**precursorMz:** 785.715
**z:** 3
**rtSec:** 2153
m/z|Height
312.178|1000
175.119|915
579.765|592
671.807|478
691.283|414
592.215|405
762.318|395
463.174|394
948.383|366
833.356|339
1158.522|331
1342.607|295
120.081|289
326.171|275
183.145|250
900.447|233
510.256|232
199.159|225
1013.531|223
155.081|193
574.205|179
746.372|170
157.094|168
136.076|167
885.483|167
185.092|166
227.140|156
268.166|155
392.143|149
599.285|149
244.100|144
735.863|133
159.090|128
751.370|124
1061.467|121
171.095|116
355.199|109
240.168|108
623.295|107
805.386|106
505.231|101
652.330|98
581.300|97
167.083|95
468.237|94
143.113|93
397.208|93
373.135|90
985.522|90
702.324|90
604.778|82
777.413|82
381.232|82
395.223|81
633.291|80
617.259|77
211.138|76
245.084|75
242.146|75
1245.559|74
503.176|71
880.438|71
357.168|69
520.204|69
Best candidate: LLQDEFPGIPSPLDAAVEC(triox)HR
Est. probability: 0.90
Close rivals: none found
Calculated monoisotopic mass: 2354.1213 Da | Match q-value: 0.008 | Protein match: Hemopexin (HPX, P02790) | Residues: 131-151 | Organism: Homo sapiens | Measured neutral mass: 2354.123 Da | Residues the ladder does not order: L1-F6, P7-G8
Identified fragments: 120.081 = immonium F | 155.081 = PG internal | 167.083 = PS-H2O internal | 175.119 = y1 | 185.092 = PS internal | 268.166 = PGI internal | 312.178 = y2 | 326.171 = PLD internal | 355.199 = GIPS internal | 373.135 = QDE internal | 392.143 = DEF internal | 397.208 = PLDA internal | 463.174 = y3 | 510.256 = PSPLD internal | 520.204 = QDEF internal | 574.205 = y4-H2O | 579.765 = y10++ | 592.215 = y4 | 671.807 = y12++ | 691.283 = y5 | 746.372 = b6 | 762.318 = y6 | 805.386 = y15++ | 833.356 = y7 | 900.447 = b8 | 948.383 = y8 | 1013.531 = b9 | 1061.467 = y9 | 1158.522 = y10 | 1245.559 = y11 | 1342.607 = y12

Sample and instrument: Sample origin: Homo sapiens. Experimental condition: material: amniotic fluid. Proteolysis was carried out with trypsin. Analysis was carried out on Orbitrap Exploris 480.